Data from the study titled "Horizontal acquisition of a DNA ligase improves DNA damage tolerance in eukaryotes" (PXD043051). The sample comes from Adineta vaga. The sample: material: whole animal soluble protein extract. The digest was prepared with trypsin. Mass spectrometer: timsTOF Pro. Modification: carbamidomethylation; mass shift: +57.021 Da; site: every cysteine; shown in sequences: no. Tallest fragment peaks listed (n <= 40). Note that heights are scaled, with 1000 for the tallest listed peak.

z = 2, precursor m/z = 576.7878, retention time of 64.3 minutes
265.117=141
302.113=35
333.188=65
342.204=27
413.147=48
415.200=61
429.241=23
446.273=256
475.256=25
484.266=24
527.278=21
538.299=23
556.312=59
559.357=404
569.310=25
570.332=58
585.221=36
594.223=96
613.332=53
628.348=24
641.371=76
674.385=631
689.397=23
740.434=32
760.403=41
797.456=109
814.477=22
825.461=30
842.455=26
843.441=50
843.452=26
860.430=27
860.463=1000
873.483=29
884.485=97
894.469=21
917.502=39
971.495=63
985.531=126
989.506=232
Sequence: YEWDILASR (99%)
Mods: none
Elemental formula: C53H77N13O16
Calculated monoisotopic mass: 1151.5611 Da
Error: -0.1 ppm
Intensity explained: 74%
Precursor neutral mass: 1151.561 Da
Order not shown by the fragments: A7-R9
Assignments:
* 265.117 = a2
* 302.113 = int(WD)
* 333.188 = y3
* 342.204 = int(DIL)
* 415.200 = int(WDI)
* 446.273 = y4
* 559.357 = y5
* 594.223 = b4
* 674.385 = y6
* 842.455 = y7-H2O
* 843.441 = y7-NH3
* 843.452 = y7-H2O M+1
* 860.463 = y7
* 971.495 = y8-H2O
* 989.506 = y8